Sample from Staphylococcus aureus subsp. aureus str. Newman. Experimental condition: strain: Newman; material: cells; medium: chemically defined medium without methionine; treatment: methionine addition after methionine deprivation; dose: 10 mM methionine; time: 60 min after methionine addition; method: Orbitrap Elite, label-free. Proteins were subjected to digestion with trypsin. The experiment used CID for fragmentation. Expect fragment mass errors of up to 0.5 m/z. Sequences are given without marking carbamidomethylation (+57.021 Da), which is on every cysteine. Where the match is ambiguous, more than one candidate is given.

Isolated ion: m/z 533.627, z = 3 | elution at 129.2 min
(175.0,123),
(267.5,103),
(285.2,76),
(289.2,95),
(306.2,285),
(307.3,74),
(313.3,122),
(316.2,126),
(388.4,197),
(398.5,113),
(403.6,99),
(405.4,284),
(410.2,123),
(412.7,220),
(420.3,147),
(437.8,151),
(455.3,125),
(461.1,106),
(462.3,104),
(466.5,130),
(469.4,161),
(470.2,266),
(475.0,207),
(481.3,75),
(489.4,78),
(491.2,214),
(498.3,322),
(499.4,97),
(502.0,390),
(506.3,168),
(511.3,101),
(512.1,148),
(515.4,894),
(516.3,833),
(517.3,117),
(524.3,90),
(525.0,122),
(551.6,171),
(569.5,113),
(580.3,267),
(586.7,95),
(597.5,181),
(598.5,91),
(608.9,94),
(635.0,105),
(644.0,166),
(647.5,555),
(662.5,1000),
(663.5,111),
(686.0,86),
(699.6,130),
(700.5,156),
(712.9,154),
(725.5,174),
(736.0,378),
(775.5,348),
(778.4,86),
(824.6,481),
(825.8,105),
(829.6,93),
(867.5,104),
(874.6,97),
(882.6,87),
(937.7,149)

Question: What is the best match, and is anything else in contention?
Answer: GAALNAVQVLEQVMR [99%]

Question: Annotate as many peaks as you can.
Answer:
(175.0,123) ?,
(267.5,103) ?,
(285.2,76) a4,
(289.2,95) y2-NH3,
(306.2,285) y2,
(307.3,74) ?,
(313.3,122) b4,
(316.2,126) ?,
(388.4,197) ?,
(398.5,113) ?,
(403.6,99) ?,
(405.4,284) y3,
(410.2,123) ?,
(412.7,220) ?,
(420.3,147) ?,
(437.8,151) y7++,
(455.3,125) ?,
(461.1,106) ?,
(462.3,104) ?,
(466.5,130) ?,
(469.4,161) b10++,
(470.2,266) ?,
(475.0,207) ?,
(481.3,75) b6-NH3,
(489.4,78) ?,
(491.2,214) ?,
(498.3,322) b6,
(499.4,97) b6 isotope,
(502.0,390) y8++,
(506.3,168) ?,
(511.3,101) ?,
(512.1,148) ?,
(515.4,894) y4-H2O,
(516.3,833) ?,
(517.3,117) ?,
(524.3,90) ?,
(525.0,122) ?,
(551.6,171) y9++,
(569.5,113) ?,
(580.3,267) ?,
(586.7,95) ?,
(597.5,181) b7,
(598.5,91) b7 isotope,
(608.9,94) ?,
(635.0,105) ?,
(644.0,166) y11++,
(647.5,555) b13++,
(662.5,1000) y5,
(663.5,111) y5 isotope,
(686.0,86) ?,
(699.6,130) ?,
(700.5,156) y12++,
(712.9,154) b14++,
(725.5,174) b8,
(736.0,378) y13++,
(775.5,348) y6,
(778.4,86) ?,
(824.6,481) b9,
(825.8,105) b9 isotope,
(829.6,93) ?,
(867.5,104) ?,
(874.6,97) y7,
(882.6,87) ?,
(937.7,149) b10

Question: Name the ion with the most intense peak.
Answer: Ion y5 is the peak at m/z 662.5: the last 5 residues (EQVMR), charge 1+.

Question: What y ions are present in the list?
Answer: y2, y3, y5, y6, y7, y8, y9, y11, y12 and y13.

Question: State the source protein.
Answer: Aspartate-semialdehyde dehydrogenase (asd, A0A0H3KGC8), residues 310 to 324.

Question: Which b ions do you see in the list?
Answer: b4, b6, b7, b8, b9, b10, b13 and b14.